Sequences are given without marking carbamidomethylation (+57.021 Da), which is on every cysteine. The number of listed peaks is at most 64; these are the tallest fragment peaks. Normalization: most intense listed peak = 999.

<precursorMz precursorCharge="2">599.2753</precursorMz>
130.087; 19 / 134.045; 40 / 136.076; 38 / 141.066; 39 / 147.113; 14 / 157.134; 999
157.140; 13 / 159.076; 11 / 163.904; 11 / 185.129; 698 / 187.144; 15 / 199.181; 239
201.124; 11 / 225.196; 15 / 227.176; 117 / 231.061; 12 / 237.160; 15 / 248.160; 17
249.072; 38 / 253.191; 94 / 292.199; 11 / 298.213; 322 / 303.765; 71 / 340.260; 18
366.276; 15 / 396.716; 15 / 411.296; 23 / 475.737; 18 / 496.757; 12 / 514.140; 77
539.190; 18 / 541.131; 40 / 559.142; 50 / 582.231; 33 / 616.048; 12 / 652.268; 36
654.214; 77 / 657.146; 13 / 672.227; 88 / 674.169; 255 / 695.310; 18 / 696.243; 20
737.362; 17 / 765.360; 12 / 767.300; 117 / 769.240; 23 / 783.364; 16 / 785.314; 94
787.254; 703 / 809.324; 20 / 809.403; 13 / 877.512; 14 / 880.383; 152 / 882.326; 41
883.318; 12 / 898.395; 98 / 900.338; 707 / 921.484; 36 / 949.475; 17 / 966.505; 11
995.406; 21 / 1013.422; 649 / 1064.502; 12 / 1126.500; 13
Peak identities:
- y1, 134.045
- y2, 249.072
- y5, 514.140
- y6, 674.169
- y7, 787.254
- y8, 900.338
- y9, 1013.422
- y10, 1126.500
- b2, 185.129
- b3, 298.213
- b4, 411.296
- b9, 949.475
- b10, 1064.502
- y2-18, 231.061
- y7-18, 769.240
- y8-18, 882.326
- y9-18, 995.406
- a2, 157.134
- a9, 921.484
- LL-28 internal, 199.181
- LL internal, 227.176
- LLL internal, 340.260
Proposed peptide: ALLLLCGGEDD, carrying a sodium ion in place of a proton (+21.982 Da) at an undetermined site
Probability: 90%
Other possibilities: nothing close
Precursor neutral mass: 1196.536 Da

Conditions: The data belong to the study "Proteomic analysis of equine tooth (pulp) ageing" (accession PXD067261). The sample was prepared from Equus caballus. Recorded for this sample: material: dental pulp of cheek tooth; extract: guanidine hydrochloride extract. Digestion: trypsin. Instrument | Q Exactive HF.